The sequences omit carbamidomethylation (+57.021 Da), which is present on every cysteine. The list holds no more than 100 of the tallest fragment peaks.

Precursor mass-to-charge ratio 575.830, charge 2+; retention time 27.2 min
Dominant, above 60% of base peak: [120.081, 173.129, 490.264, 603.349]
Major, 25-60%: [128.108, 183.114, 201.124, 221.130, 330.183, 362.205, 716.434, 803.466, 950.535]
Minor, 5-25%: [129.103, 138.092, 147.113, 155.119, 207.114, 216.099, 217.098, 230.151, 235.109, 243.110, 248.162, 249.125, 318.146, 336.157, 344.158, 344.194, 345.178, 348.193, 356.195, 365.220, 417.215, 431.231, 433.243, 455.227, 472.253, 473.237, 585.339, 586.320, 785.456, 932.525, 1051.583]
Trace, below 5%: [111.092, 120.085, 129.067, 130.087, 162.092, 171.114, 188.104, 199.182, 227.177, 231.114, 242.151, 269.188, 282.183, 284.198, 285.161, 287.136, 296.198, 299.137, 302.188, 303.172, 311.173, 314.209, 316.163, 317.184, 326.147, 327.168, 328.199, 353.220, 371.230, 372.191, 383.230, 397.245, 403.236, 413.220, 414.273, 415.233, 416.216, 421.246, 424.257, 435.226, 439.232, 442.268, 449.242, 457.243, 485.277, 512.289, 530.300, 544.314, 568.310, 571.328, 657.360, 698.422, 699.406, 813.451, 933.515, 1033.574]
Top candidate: VTFSLLGANTK
Confidence in the match: 99%
Next best: none found
Molecular formula: C52H87N13O16
Theoretical neutral mass: 1149.6394 Da
Cleavages seen: 10 of 10
From protein: Ribosome-inactivating protein momorcochin-S (P20655)
Observed mass: 1149.645 Da
Specificity: one end was not made by the enzyme
Explained peaks:
120.08 imm F
129.07 GA internal
129.10 y1-H2O
130.09 y1-NH3
147.11 y1
171.11 LG internal
173.13 a2
183.11 b2-H2O
188.10 NT-CO internal
199.18 LL-CO internal
201.12 b2
207.11 FS-CO internal
216.10 NT internal
217.10 FS-H2O internal
221.13 TF-CO internal
227.18 LL internal
230.15 y2-H2O
231.11 TF-H2O internal
235.11 FS internal
242.15 LGA internal
243.11 GAN internal
248.16 y2
249.13 TF internal
284.20 LLG internal
287.14 ANT internal
296.20 SLL-H2O internal
314.21 SLL internal
318.15 TFS-H2O internal
330.18 b3-H2O
336.16 TFS internal
344.16 GANT internal
344.19 y3-H2O
345.18 y3-NH3
348.19 b3
356.20 LGAN internal
362.21 y3
371.23 SLLG internal
415.23 y4-H2O
416.22 y4-NH3
417.22 b4-H2O
433.24 y4
435.23 b4
449.24 TFSL internal
472.25 y5-H2O
473.24 y5-NH3
490.26 y5
530.30 b5-H2O
585.34 y6-H2O
586.32 y6-NH3
603.35 y6
698.42 y7-H2O
699.41 y7-NH3
716.43 y7
785.46 y8-H2O
803.47 y8
932.53 y9-H2O
933.52 y9-NH3
950.54 y9
1033.57 y10-H2O
1051.58 y10

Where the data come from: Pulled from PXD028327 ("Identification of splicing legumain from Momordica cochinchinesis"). Source organism: Momordica cochinchinensis. Protease for the digest: trypsin. Fragmentation by HCD; spectra measured on LTQ Orbitrap Elite.